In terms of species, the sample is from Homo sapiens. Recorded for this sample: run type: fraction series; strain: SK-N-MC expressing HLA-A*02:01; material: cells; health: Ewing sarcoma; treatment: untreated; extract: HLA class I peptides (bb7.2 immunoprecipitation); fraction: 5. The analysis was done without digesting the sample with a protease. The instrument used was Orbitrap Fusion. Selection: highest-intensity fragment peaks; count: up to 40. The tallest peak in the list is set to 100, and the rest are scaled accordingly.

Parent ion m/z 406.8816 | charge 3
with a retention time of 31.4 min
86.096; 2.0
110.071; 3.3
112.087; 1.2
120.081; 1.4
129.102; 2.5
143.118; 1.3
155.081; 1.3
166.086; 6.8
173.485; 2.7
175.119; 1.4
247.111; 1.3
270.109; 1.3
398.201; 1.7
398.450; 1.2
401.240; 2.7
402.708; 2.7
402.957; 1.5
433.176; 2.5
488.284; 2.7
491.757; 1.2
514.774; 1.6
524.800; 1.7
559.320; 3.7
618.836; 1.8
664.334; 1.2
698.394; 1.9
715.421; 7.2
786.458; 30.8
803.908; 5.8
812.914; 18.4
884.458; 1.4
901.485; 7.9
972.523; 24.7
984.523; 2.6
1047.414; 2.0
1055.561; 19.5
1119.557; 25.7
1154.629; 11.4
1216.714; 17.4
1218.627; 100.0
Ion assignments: 488.28 -> y4+; 559.32 -> y5+ +A; 715.42 -> y6+ +R; 786.46 -> y7+ +A; 901.49 -> y8+ +D; 972.52 -> y9+ +A; 1119.56 -> y10+ +M(ox); 247.11 -> b2+ +VM(ox); 433.18 -> b4+ +AD; 698.39 -> y6-NH3+; 884.46 -> y8-NH3+; 1055.56 -> y10-CH4SO+; 1218.63 -> precursor+; 86.10 -> L/I immonium; 112.09 -> R-NH3 immonium
ID: VM(ox)ADARALERA
Conf.: 99%
Mods: oxidation on M2
Calculated monoisotopic mass: 1217.6187 Da
Precursor mass error: +3.5 ppm
Matched intensity: 71%
Bonds covered: 7 of 10
From protein: Nuclear receptor corepressor 2 (NCOR2, Q9Y618)
Organism: Homo sapiens
Measured neutral mass: 1217.623 Da
Order not fixed by the main ion series: L8-A11